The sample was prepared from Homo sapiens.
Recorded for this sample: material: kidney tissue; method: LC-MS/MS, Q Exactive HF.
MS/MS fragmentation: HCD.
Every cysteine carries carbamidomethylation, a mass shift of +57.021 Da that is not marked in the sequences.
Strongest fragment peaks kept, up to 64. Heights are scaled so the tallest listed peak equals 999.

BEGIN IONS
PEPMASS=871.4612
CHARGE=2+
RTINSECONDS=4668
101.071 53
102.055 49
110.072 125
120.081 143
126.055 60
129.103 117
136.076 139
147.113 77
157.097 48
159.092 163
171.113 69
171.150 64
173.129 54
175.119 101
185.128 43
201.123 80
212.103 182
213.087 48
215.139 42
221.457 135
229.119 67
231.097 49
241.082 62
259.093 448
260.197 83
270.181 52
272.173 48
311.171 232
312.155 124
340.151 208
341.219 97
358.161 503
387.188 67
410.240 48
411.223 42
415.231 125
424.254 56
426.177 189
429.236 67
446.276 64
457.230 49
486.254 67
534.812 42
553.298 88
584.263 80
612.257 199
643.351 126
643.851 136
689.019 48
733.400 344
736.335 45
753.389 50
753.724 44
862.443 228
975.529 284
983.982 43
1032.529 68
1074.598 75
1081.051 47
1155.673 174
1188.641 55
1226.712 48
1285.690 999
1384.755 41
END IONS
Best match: EEVVPNVIEPSFGLGR - firm, 99%
Mods: none | Chemical formula: C78H124N20O25 | Mass error: +1.8 ppm | Backbone bonds with an ion: 9 of 15 | Protein match: Glycine--tRNA ligase (GARS1, P41250) | Residues: 568-583 | Stretches of unproven order: P10-G15
Annotation: 102.055 is a1; 120.081 is F immonium; 171.113 is int(GL); 175.119 is y1; 201.123 is int(EV-CO); 212.103 is int(PN); 229.119 is int(EV); 231.097 is a2; 241.082 is b2-H2O; 259.093 is b2; 311.171 is int(VPN); 340.151 is b3-H2O; 358.161 is b3; 410.240 is int(VVPN); 424.254 is int(PNVI); 429.236 is a4; 457.230 is b4; 553.298 is int(PNVIE); 643.351 is y12++; 643.851 is y12++ iso1; 733.400 is y7; 862.443 is y8; 975.529 is y9; 1074.598 is y10; 1188.641 is y11; 1285.690 is y12; 1384.755 is y13